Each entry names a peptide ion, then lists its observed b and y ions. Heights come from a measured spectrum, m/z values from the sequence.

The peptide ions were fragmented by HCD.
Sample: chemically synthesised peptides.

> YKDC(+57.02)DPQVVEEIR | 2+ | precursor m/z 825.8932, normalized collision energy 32
175.119 [7] y1; 288.203 [12] y2; 292.166 [14] b2; 407.193 [10] b3; 417.246 [6] y3;
485.272 [2] y8++; 546.288 [6] y4; 645.357 [13] y5; 682.250 [21] b5; 744.362 [13] y12++;
872.484 [3] y7; 969.536 [100] y8; 1006.430 [3] b8; 1084.563 [9] y9; 1244.594 [14] y10;
1359.621 [32] y11

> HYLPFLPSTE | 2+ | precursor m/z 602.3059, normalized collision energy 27
148.060 [9] y1; 249.108 [24] y2; 301.130 [11] b2; 329.671 [1] b5++; 336.140 [4] y3;
386.213 [3] b6++; 414.214 [22] b3; 433.193 [81] y4; 434.739 [1] b7++; 511.266 [1] b4;
546.277 [4] y5; 658.335 [28] b5; 771.419 [100] b6; 790.398 [2] y7; 955.504 [7] b8;
1056.551 [3] b9

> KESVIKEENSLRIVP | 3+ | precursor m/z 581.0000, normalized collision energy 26
116.071 [83] y1; 173.092 [2] b3++; 215.139 [8] y2; 258.145 [6] b2; 345.177 [2] b3;
407.737 [5] b7++; 444.245 [4] b4; 472.258 [14] b8++; 484.324 [4] y4; 529.280 [3] b9++;
557.329 [13] b5; 572.796 [6] b10++; 592.835 [11] y10++; 597.408 [6] y5; 649.377 [7] y11++;
684.440 [8] y6; 707.388 [8] b12++; 742.428 [41] y13++; 763.930 [21] b13++; 798.483 [16] y7;
806.949 [51] y14++; 813.465 [100] b14++; 814.467 [19] b7; 927.526 [8] y8; 1056.568 [6] y9;
1057.552 [2] b9

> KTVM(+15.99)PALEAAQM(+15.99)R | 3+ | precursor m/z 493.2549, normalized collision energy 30
175.119 [9] y1; 225.610 [4] y3++; 238.631 [21] b4++; 261.129 [8] y4++; 287.157 [16] b5++;
296.647 [6] y5++; 322.154 [10] y2; 322.675 [29] b6++; 329.218 [4] b3; 379.217 [6] b7++;
443.739 [6] b8++; 450.213 [35] y3; 476.254 [100] b4; 501.755 [2] y9++; 521.250 [47] y4;
573.307 [5] b5; 592.287 [63] y5; 644.344 [42] b6; 721.330 [45] y6; 757.428 [39] b7;
834.414 [31] y7; 886.470 [25] b8; 957.507 [7] b9

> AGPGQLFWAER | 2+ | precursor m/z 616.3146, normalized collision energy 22
129.066 [1] b2; 175.119 [3] y1; 226.119 [1] b3; 283.140 [8] b4; 304.162 [3] y2;
375.199 [7] y3; 411.199 [8] b5; 475.248 [1] y7++; 524.283 [10] b6; 552.285 [100] y9++;
561.278 [13] y4; 580.796 [17] y10++; 671.351 [5] b7; 708.346 [23] y5; 821.430 [17] y6;
857.430 [3] b8; 928.468 [1] b9; 949.489 [4] y7; 1006.510 [5] y8; 1057.510 [1] b10;
1103.563 [1] y9

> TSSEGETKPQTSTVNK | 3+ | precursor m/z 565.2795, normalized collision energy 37
147.113 [18] y1; 189.087 [70] b2; 261.156 [51] y2; 276.119 [2] b3; 360.224 [9] y3;
389.209 [1] y7++; 405.162 [1] b4; 437.735 [15] y8++; 461.272 [8] y4; 501.783 [9] y9++;
548.304 [11] y5; 552.306 [11] y10++; 591.226 [1] b6; 616.828 [3] y11++; 645.338 [37] y12++;
649.352 [16] y6; 709.860 [9] y13++; 753.376 [18] y14++; 777.410 [5] y7; 796.892 [6] y15++;
820.368 [1] b8; 874.463 [100] y8; 1002.558 [8] y9; 1045.480 [2] b10; 1103.605 [7] y10;
1146.527 [1] b11; 1289.670 [3] y12

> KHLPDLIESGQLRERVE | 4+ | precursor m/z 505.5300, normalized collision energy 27
148.060 [17] y1; 266.161 [1] b2; 273.169 [1] b7+++; 296.166 [6] b5++; 352.708 [11] b6++;
379.245 [5] b3; 401.233 [1] y6++; 403.230 [1] y3; 409.250 [10] b7++; 439.237 [4] y11+++;
473.771 [3] b8++; 476.932 [1] y12+++; 493.773 [6] y8++; 515.274 [1] y13+++; 537.289 [34] y9++;
547.625 [5] y14+++; 585.320 [2] y15+++; 591.325 [8] b5; 601.810 [100] y10++; 624.687 [2] b16+++;
631.006 [1] y16+++; 658.352 [23] y11++; 704.409 [20] b6; 714.894 [4] y12++; 772.407 [1] y13++;
817.493 [1] b7

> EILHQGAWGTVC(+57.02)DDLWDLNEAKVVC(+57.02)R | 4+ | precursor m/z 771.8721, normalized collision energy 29
175.119 [33] y1; 243.134 [18] b2; 335.150 [35] y2; 434.218 [58] y3; 488.256 [19] y8++;
493.277 [12] b4; 496.751 [18] b9++; 533.286 [44] y4; 544.798 [29] y9++; 547.275 [30] b10++;
596.809 [16] b11++; 602.311 [42] y10++; 621.336 [16] b5; 631.626 [21] y15+++; 661.381 [24] y5;
678.357 [12] b6; 695.351 [100] y11++; 732.419 [36] y6; 749.394 [45] b7; 751.893 [27] y12++;
809.406 [45] y13++; 861.461 [21] y7; 866.920 [56] y14++; 917.446 [22] b24+++; 935.473 [21] b8;
946.935 [94] y15++; 975.504 [35] y8; 992.495 [17] b9; 996.469 [38] y16++; 1088.588 [22] y9;
1093.542 [37] b10; 1192.611 [27] b11; 1203.615 [21] y10; 1389.694 [15] y11

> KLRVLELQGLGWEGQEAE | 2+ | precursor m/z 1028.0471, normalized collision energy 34
148.060 [69] y1; 219.098 [28] y2; 242.186 [13] b2; 348.140 [15] y3; 398.287 [25] b3;
604.380 [21] b11++; 610.440 [36] b5; 697.419 [17] b12++; 739.482 [100] b6; 761.941 [26] b13++;
790.451 [25] b14++; 852.567 [34] b7; 854.481 [31] b15++; 919.002 [19] b16++; 954.521 [18] b17++;
980.625 [94] b8; 1037.647 [41] b9; 1150.731 [65] b10; 1207.752 [57] b11; 1393.831 [20] b12;
1522.874 [18] b13

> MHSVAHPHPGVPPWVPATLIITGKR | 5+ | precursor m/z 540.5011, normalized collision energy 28
175.119 [3] y1; 269.107 [6] b2; 357.229 [29] y10+++; 360.235 [4] y3; 384.191 [3] b11+++;
416.542 [7] b12+++; 448.893 [2] b13+++; 449.211 [1] b8++; 451.295 [5] y8++; 461.283 [7] y4;
486.814 [4] y9++; 510.919 [3] b14+++; 516.980 [10] y14+++; 526.244 [6] b5; 526.248 [6] b10++;
535.340 [100] y10++; 574.367 [14] y5; 575.782 [57] b11++; 576.293 [34] b16+++; 584.874 [9] y11++;
624.309 [8] b12++; 663.303 [2] b6; 672.835 [6] b13++; 687.451 [9] y6; 726.440 [6] y13++;
765.875 [29] b14++; 800.535 [3] y7; 815.409 [7] b15++; 897.415 [3] b8; 901.583 [6] y8;
972.620 [3] y9; 1069.673 [3] y10; 1150.557 [6] b11

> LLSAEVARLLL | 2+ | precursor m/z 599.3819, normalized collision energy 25
132.102 [7] y1; 227.175 [67] b2; 245.186 [11] y2; 314.207 [14] b3; 342.742 [1] y6++;
358.270 [2] y3; 385.245 [4] b4; 407.263 [2] y7++; 420.751 [35] b8++; 442.782 [1] y8++;
477.293 [46] b9++; 486.298 [8] y9++; 514.287 [8] b5; 514.371 [11] y4; 533.835 [17] b10++;
542.840 [3] y10++; 585.408 [28] y5; 613.356 [5] b6; 684.477 [25] y6; 813.519 [26] y7;
840.494 [17] b8; 884.556 [17] y8; 953.578 [34] b9; 971.588 [100] y9; 1066.662 [7] b10;
1084.672 [5] y10